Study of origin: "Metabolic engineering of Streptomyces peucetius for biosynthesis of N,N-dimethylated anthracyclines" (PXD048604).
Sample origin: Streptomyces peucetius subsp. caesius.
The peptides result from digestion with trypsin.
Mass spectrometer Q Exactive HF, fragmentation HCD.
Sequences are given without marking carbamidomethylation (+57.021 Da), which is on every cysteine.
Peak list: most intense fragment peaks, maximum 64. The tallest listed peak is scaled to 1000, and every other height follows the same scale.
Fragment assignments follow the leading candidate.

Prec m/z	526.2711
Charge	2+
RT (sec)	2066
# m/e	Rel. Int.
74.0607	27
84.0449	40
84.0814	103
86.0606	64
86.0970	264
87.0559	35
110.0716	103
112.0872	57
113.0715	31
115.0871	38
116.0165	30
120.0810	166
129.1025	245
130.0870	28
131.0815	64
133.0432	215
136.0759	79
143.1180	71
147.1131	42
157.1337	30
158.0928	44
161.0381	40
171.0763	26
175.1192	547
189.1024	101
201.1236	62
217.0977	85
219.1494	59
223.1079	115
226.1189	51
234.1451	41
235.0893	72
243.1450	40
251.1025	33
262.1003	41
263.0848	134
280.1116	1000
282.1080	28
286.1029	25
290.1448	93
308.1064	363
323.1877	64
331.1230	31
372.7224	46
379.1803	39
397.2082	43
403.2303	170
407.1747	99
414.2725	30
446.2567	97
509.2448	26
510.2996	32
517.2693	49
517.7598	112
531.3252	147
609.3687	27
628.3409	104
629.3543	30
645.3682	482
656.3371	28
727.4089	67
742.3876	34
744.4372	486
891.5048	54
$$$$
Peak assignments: 175.1192: y1 +R, 290.1448: y2 +D, 403.2303: y3 +L, 531.3252: y4 +K, 645.3682: y5 +N, 323.1877: y5++, 744.4372: y6 +V, 372.7224: y6++, 891.5048: y7 +F, 446.2567: y7++, 308.1064: b2 +CF, 407.1747: b3 +V, 158.0928: y1-NH3, 628.3409: y5-NH3, 727.4089: y6-NH3, 133.0432: a1, 280.1116: a2, 379.1803: a3, 517.2693: p-H2O++, 517.7598: p-NH3++, 243.1450: internal-NK, 84.0814: imm. K-NH3, 86.0970: imm. L/I, 87.0559: imm. N, 112.0872: imm. R-NH3, 120.0810: imm. F
Plausible peptides: {"CFVNKLDR": "secure"}
Molecular formula: C45H74N14O13S
Calculated mass: 1050.5280 Da
Precursor error: -0.4 ppm
Cleavages seen: 7 of 7
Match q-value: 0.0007
Protein match: Elongation factor G (fusA, A0ABY6IAE1)
Position in protein: 137-144
Taxon: Streptomyces peucetius
Termini: one end was not made by the enzyme